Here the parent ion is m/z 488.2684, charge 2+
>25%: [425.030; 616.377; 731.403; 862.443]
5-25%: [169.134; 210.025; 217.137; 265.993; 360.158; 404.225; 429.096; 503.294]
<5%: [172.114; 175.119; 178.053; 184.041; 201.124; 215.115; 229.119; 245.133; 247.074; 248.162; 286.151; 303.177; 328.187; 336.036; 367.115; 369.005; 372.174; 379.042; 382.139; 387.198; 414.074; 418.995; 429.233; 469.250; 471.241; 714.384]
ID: IMDLVTAGR
Match probability: 99%
Elemental formula: C41H74N12O13S; Calculated monoisotopic mass: 974.5219 Da; Explained intensity: 64%; Cleavages seen: 7 of 8; Residues the ladder does not order: A7-G8
Fragment ions: 175.12 y1, 201.12 internal-VT, 215.12 y2-NH3, 217.14 a2, 229.12 internal-DL, 245.13 b2, 247.07 internal-MD, 286.15 y3-NH3, 303.18 y3, 328.19 internal-DLV, 360.16 b3, 387.20 y4-NH3, 404.23 y4, 429.23 internal-DLVT, 503.29 y5, 616.38 y6, 714.38 y7-NH3, 731.40 y7, 862.44 y8

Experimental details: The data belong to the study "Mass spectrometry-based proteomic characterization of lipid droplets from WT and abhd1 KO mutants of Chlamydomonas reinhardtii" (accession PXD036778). Sample species: Chlamydomonas reinhardtii. The sample: material: isolated lipid droplets; treatment: nitrogen starvation; genotype: abhd1-1 knockout. For digestion, trypsin was used. Data acquired on Q Exactive HF.